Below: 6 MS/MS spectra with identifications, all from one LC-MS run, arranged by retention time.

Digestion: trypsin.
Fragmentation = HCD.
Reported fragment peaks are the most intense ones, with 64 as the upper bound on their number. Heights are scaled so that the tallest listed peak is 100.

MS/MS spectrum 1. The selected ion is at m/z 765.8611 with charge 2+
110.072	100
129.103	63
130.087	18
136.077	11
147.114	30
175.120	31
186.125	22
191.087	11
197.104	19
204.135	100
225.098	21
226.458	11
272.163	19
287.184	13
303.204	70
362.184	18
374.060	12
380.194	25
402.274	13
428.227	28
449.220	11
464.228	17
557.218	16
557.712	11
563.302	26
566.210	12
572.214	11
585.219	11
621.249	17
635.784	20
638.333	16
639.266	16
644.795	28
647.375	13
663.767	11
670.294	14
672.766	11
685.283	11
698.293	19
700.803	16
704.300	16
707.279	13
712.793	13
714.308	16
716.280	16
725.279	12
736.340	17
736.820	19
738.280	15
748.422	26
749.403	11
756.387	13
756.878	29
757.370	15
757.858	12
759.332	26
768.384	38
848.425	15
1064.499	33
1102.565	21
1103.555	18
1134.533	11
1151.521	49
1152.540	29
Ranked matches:
- EIHSSESGLNTSNR (prob. 90%)
Precursor error: +0.4 ppm
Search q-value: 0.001
Residues the ladder does not order: E1-I2, S5-E6, S7-N13
Ion assignments: imm H = 110.07 | y1 = 175.12 | b3-H2O = 362.18 | b3 = 380.19 | b4-H2O = 449.22 | y12-H2O²⁺ = 635.78 | y12²⁺ = 644.80 | b13-NH3²⁺ = 670.29 | y8 = 848.43 | y10 = 1064.50 | y11 = 1151.52

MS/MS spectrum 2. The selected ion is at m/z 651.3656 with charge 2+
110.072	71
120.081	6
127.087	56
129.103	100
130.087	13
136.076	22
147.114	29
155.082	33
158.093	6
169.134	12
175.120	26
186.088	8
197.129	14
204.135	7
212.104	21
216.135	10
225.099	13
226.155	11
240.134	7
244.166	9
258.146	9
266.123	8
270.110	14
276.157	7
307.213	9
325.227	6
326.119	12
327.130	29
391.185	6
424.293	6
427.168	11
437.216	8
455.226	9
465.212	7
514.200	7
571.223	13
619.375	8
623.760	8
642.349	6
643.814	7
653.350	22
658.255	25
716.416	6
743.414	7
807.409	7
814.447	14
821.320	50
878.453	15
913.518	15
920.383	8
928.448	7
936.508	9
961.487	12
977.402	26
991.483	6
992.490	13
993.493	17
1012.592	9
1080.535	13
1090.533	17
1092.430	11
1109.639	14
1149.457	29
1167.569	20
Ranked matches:
- KPVVAGDTLVM(+15.99)R (prob. 90%)
Precursor error: -0.5 ppm
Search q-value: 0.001
Residues the ladder does not order: K1-P2, G6-M11
Ion assignments: y1-NH3 = 158.09 | y1 = 175.12 | b2 = 226.16 | b3-H2O = 307.21 | b3 = 325.23 | b4 = 424.29 | parent-CH4SO²⁺ = 619.38 | y7-CH4SO = 743.41 | y7 = 807.41 | y8-CH4SO = 814.45 | y8 = 878.45 | y9-CH4SO = 913.52 | y10-CH4SO = 1012.59 | y11-CH4SO = 1109.64

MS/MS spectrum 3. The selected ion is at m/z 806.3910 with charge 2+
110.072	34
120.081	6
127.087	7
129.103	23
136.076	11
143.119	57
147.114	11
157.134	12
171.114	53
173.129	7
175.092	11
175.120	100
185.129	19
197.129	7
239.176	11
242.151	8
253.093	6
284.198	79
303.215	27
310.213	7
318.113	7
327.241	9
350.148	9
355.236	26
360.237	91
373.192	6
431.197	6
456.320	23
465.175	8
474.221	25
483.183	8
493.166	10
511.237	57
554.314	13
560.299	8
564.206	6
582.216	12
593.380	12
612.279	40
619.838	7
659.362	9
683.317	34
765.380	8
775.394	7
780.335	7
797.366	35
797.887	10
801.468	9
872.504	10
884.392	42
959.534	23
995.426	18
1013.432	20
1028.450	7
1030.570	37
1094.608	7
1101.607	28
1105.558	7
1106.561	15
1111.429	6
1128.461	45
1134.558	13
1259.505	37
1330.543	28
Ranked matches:
- EEDHAASALQNLTGR (prob. 99%)
Precursor error: +1.6 ppm
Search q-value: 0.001
Residues the ladder does not order: E1-D3, L9-G14
Ion assignments: imm H = 110.07 | y1 = 175.12 | b4-H2O = 493.17 | b5-H2O = 564.21 | b5 = 582.22 | y12²⁺ = 619.84 | parent-NH3²⁺ = 797.89 | y7 = 801.47 | y8 = 872.50 | y9 = 959.53 | y10 = 1030.57 | y11 = 1101.61

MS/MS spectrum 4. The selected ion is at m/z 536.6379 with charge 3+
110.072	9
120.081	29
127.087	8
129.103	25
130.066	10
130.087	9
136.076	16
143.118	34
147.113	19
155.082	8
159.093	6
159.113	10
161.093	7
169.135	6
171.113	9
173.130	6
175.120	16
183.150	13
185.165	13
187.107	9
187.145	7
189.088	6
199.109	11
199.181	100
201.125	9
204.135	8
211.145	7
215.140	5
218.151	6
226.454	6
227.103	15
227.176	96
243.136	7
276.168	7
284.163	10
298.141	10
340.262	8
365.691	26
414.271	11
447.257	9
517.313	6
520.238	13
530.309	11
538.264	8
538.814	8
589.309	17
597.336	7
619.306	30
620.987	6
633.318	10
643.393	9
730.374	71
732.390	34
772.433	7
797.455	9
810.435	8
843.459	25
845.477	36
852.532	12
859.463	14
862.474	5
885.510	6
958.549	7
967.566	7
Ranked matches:
- TSIIPEAVTLEHVAK (prob. 90%)
Precursor error: -0.7 ppm
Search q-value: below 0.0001
Residues the ladder does not order: T1-S2, P5-E6, A7-V8, T9-H12
Ion assignments: imm H = 110.07 | y1-H2O = 129.10 | y1-NH3 = 130.09 | y1 = 147.11 | y3²⁺ = 159.11 | a2 = 161.09 | b2 = 189.09 | y2-NH3 = 201.13 | y2 = 218.15 | b3-H2O = 284.16 | y11²⁺ = 597.34 | y7 = 797.46 | y9 = 967.57

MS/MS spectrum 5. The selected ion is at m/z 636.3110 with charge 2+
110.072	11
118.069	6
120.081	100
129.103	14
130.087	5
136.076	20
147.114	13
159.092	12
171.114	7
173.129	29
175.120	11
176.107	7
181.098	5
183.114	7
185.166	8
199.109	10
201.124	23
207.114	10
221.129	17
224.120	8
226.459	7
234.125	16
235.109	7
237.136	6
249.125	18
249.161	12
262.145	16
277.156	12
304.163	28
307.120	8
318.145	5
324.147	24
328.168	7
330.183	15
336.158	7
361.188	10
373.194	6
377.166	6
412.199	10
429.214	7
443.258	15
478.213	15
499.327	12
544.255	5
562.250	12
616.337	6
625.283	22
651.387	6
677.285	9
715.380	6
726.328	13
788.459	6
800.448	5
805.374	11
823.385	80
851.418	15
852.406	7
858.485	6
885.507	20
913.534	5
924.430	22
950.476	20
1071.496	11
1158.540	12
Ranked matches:
- LSFTPTFTDDK (prob. 99%)
Precursor error: -0.5 ppm
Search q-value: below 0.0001
Residues the ladder does not order: none
Ion assignments: imm F = 120.08 | y1-H2O = 129.10 | y1-NH3 = 130.09 | y1 = 147.11 | internal TP-CO = 171.11 | a2 = 173.13 | internal TP-H2O = 181.10 | b2-H2O = 183.11 | internal TP = 199.11 | b2 = 201.12 | internal SF-CO = 207.11 | internal FT-CO = 221.13 | internal SF = 235.11 | internal FT = 249.13 | y2 = 262.15 | internal SFT-H2O = 318.15 | b3-H2O = 330.18 | internal SFT = 336.16 | y3 = 377.17 | y7²⁺ = 412.20 | y4 = 478.21 | internal PTFTD = 562.25 | y5 = 625.28 | y6 = 726.33 | y7-H2O = 805.37 | y7 = 823.39 | y8 = 924.43 | y9 = 1071.50 | y10 = 1158.54

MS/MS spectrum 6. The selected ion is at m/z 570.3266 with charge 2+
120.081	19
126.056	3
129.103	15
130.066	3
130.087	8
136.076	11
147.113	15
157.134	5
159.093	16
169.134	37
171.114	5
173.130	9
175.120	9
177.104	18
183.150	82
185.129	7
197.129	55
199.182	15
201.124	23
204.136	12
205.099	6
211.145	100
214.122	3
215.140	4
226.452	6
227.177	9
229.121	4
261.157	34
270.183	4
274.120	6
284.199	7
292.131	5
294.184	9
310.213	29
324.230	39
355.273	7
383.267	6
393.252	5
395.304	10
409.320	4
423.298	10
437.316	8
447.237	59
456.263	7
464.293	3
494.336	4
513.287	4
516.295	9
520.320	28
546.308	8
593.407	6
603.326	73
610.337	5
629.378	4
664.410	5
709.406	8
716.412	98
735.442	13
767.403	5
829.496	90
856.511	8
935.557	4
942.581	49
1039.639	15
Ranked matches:
- GFSIASIAVFK (prob. 90%)
Precursor error: +0.0 ppm
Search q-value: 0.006
Residues the ladder does not order: G1-F2, S6-I7
Ion assignments: imm F = 120.08 | y1-H2O = 129.10 | y1-NH3 = 130.09 | y1 = 147.11 | a2 = 177.10 | b2 = 205.10 | b3-H2O = 274.12 | b3 = 292.13 | y2 = 294.18 | y3 = 393.25 | y4 = 464.29 | y6 = 664.41 | y7 = 735.44 | y9 = 935.56
Probably co-isolated: VPLILGVWGGK/2 at m/z 569.85, with b2 = 197.13 | y2 = 204.14 | y3 = 261.16 | b3 = 310.21 | b4 = 423.30 | y4 = 447.24 | y5 = 546.31 | b6 = 593.41 | y6 = 603.33 | y7 = 716.41 | y8 = 829.50 | y9 = 942.58 | y10 = 1039.64